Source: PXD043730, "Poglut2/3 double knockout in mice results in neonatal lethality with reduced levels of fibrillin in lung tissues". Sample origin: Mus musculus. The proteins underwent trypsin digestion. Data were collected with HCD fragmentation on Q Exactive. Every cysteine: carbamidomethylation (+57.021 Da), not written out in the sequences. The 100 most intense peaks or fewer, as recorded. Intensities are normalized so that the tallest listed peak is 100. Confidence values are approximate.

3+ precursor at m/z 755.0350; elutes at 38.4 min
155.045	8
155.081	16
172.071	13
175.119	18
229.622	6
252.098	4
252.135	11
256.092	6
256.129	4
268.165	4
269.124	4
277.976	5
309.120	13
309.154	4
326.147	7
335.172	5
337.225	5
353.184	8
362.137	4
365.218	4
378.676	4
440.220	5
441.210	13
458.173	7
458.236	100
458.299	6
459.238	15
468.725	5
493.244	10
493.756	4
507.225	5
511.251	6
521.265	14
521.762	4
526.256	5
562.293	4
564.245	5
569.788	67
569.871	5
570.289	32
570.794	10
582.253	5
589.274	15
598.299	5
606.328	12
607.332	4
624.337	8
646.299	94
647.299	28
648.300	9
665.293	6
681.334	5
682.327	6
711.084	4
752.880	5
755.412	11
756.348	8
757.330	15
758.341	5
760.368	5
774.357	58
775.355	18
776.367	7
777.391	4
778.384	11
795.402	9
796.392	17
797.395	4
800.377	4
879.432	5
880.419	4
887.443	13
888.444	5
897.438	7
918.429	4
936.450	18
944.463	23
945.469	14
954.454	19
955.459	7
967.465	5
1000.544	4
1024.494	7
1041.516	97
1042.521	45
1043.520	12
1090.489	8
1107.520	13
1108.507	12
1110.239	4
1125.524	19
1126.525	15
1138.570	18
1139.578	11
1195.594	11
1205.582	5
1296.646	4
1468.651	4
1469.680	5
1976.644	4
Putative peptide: GNPGPTGTIGDTGPPGLQGMPGER
Reliability: confident
Elemental formula: C94H151N29O34S; Monoisotopic mass: 2262.0699 Da; Cleavages seen: 15 of 23; Precursor neutral mass: 2262.083 Da
Assignments:
y4: 458.236
y10: 1041.516
y6: 646.299
y11 2+: 569.788
y7: 774.357
y10 isotope: 1042.521
y11 2+ isotope: 570.289
y6 isotope: 647.299
y9: 944.463
b13: 1125.524
y7 isotope: 775.355
y1: 175.119
y11: 1138.570
int. PG: 155.081
y4 isotope: 459.238
y5: 589.274
b13 isotope: 1126.525
y7-NH3: 757.330
y10 2+: 521.265
y9 isotope: 945.469
y4-NH3: 441.210
y8: 887.443
b2: 172.071
b4-NH3: 309.120
y10 2nd isotope: 1043.520
int. PGP: 252.135
y12: 1195.594
y11 isotope: 1139.578
y11 2+ 2nd isotope: 570.794
y6 2nd isotope: 648.300
b9: 795.402
int. PGPT: 353.184
b2-NH3: 155.045
b4: 326.147
y10-NH3: 1024.494
b8-NH3: 665.293
int. PGPTGT: 511.251
y4 2+: 229.622
b6-NH3: 507.225
y12 2+: 598.299
b7-NH3: 564.245
y8 isotope: 888.444
y10 2+ isotope: 521.762
int. PPGL: 365.218
int. PGL: 268.165
b3-NH3: 252.098
b9-H2O: 777.391
y13: 1296.646
int. GPPG: 309.154
y7-H2O 2+: 378.676
b3: 269.124
int. GPT: 256.129